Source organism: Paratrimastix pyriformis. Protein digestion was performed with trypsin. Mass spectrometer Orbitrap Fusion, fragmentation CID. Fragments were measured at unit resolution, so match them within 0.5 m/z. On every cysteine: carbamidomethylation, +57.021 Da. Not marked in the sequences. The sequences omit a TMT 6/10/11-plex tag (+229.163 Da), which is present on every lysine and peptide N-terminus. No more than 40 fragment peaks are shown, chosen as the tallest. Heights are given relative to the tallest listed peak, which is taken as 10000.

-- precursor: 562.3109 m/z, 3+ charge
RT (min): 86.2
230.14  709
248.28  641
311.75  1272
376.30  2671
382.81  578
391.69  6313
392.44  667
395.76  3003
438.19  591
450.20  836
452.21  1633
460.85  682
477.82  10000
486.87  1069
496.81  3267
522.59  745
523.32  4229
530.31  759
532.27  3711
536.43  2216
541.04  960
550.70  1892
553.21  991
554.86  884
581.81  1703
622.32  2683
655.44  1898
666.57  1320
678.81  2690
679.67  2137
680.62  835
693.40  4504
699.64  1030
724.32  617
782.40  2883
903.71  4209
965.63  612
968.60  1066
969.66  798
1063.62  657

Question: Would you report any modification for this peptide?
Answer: Yes, list oxidation on M9.

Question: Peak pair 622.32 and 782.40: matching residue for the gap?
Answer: It works out to 160.08, which fits cysteine (C) with carbamidomethylation (residue mass 160.03).

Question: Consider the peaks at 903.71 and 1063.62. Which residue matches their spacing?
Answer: Delta = 159.91; match: cysteine (C) with carbamidomethylation (residue mass 160.03).

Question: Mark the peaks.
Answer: y4(2+) (391.69), b4 (693.40), y2 (523.32), b6 (903.71), b7(2+) (532.27), y6(2+) (496.81), b5(2+) (395.76), y4 (782.40), y3 (622.32), y1 (376.30), b9(2+) or y9-H2O(2+) (655.44), b8(2+) (581.81), b6(2+) (452.21), y3(2+) (311.75), b3 (530.31), b7 (1063.62)

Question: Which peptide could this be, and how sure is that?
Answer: QATYPICVM[+15.9949]K (prob. 99%)

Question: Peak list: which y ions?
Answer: y1, y2, y3, y4 and y6.

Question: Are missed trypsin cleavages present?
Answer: No site was missed.

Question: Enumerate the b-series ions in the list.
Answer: b3, b4, b5, b6, b7 and b8.